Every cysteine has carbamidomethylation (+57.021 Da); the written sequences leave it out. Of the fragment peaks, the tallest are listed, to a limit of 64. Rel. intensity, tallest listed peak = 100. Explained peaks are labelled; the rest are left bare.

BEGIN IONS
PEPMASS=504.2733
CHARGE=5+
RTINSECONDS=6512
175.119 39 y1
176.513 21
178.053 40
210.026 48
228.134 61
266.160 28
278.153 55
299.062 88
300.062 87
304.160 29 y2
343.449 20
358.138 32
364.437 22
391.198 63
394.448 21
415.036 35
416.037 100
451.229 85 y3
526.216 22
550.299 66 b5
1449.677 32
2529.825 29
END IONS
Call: NVHKAHLPTRPLPDYEVVFER (about even)
Observed mass: 2516.330 Da

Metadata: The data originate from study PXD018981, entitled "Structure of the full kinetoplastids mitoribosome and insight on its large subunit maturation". The study covers Leishmania tarentolae and Trypanosoma cruzi cruzi. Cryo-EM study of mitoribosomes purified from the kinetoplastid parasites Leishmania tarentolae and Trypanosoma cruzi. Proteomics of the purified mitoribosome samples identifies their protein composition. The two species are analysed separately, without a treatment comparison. Digested with trypsin. The mass spectrometer used for acquisition was Q Exactive.